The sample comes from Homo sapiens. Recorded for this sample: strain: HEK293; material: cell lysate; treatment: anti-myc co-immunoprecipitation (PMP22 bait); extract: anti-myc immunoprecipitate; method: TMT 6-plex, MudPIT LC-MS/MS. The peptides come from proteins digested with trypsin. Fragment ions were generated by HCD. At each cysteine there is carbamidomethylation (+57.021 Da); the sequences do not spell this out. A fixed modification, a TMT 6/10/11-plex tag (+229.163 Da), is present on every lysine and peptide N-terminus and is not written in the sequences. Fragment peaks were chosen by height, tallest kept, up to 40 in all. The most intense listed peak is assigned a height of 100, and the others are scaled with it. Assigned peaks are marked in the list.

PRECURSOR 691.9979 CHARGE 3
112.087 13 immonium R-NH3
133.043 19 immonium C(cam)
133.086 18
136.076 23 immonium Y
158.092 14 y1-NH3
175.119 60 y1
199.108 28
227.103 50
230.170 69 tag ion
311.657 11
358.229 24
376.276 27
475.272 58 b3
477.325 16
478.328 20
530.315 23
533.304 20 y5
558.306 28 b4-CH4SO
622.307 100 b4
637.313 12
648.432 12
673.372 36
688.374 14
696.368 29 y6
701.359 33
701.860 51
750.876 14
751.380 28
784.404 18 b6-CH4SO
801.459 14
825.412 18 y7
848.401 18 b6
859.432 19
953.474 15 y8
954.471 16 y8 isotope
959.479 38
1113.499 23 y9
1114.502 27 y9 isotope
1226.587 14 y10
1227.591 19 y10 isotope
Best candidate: TSGM[+15.9949]PEICQEYSGTLR [0.99]
Modified residues: oxidation on M4; Molecular formula: C83[13C]4H141N22[15N]O31S2; Monoisotopic mass: 2072.9710 Da; Mass error: +0.4 ppm; Cleavages seen: 9 of 15; Protein's organism: Homo sapiens; Neutral mass: 2072.972 Da; Residues whose order the peaks leave open: T1-G3, P5-E6, S12-L15